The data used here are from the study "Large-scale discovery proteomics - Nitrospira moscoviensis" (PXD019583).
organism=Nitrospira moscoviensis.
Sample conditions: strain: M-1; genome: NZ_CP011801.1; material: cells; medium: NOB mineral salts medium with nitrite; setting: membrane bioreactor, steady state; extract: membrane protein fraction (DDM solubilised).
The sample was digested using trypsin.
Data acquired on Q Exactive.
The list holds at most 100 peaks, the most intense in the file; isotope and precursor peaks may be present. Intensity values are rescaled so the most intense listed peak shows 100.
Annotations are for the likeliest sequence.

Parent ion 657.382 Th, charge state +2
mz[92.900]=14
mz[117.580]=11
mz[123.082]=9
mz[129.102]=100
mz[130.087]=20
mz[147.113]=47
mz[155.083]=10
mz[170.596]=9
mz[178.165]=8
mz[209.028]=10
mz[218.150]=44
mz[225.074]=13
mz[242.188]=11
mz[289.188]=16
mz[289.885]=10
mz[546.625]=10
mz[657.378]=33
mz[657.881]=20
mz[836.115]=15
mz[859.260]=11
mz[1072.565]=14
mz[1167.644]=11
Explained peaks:
y1 +K	147.113
y2 +A	218.150
y3 +A	289.188
y9	1072.565
b2 +LK	242.188
b10	1167.644
y1-H2O	129.102
y1-NH3	130.087
precursor²⁺	657.378
precursor²⁺ isotope	657.881
Ranked matches:
  LKQEREQLAAK	90%
Modified residues: none
Molecular formula: C56H100N18O18
Theoretical neutral mass: 1312.7463 Da
Precursor neutral mass: 1312.749 Da
Residues whose order the peaks leave open: L1-K2, Q3-L8